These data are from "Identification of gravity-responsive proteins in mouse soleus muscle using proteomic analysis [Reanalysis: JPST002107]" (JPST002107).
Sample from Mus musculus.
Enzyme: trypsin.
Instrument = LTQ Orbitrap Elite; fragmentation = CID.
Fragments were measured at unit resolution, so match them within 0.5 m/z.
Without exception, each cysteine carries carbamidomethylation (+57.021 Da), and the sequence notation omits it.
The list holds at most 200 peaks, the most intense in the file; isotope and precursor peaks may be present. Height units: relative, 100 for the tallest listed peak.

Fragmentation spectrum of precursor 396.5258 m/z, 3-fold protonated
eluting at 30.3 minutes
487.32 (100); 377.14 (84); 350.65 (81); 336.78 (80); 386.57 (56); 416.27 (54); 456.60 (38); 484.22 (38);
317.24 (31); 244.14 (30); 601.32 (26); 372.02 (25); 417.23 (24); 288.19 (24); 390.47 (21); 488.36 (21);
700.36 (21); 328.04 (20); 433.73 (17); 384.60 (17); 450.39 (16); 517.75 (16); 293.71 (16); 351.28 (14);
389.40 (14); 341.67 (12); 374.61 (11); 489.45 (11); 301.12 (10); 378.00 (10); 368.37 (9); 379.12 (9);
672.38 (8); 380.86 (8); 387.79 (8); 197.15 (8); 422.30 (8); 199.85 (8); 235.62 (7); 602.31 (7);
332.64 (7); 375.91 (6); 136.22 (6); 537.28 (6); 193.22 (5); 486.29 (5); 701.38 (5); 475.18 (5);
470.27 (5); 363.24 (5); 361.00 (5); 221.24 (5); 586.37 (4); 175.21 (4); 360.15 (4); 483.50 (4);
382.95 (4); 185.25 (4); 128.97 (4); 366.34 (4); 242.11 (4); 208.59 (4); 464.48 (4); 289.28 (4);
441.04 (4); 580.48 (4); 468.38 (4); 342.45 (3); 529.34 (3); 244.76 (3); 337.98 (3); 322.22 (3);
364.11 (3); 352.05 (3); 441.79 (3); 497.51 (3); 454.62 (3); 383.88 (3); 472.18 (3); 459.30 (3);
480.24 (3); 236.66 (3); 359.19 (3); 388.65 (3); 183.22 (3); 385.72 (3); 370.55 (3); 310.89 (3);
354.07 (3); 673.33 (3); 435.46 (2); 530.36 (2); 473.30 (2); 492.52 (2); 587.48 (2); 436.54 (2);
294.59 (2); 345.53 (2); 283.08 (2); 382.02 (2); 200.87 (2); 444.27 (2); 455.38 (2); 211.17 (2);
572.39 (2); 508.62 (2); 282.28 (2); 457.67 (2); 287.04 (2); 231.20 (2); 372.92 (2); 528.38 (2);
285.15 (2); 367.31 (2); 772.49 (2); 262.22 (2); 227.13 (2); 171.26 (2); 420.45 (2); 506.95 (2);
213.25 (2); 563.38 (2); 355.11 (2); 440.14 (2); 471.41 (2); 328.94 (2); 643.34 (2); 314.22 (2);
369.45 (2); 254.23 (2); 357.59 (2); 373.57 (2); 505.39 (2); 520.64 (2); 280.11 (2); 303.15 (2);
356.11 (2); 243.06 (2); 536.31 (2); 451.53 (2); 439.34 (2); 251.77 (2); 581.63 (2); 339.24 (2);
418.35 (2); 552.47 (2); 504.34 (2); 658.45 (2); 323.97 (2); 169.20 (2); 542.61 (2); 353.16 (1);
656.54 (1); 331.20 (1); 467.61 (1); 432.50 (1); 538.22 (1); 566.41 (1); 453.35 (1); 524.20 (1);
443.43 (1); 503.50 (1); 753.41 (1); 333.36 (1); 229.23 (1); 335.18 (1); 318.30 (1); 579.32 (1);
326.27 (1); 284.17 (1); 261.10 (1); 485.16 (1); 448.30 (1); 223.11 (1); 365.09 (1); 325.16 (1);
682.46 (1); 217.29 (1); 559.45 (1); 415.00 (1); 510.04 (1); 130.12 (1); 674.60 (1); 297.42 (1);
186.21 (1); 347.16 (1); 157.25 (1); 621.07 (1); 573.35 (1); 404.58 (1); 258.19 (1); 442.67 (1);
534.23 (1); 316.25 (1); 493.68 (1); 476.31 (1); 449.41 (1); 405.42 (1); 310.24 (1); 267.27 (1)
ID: NEQETVTPNR
Est. probability: 99%
Alternative assignments: -
Monoisotopic mass: 1186.5578 Da | Share of listed intensity explained: 20% | Backbone bonds with an ion: 6 of 9 | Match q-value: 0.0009 | Organism: Mus musculus
Matched peaks:
ion	m/z
y1	175.21
b2	244.14
y5++	293.71
b6++	351.28
b3	372.02
b3 iso1	372.92
b8++	450.39
b4-NH3	484.22
b4-NH3 iso1	485.16
y4	487.32
y4 iso1	488.36
y5	586.37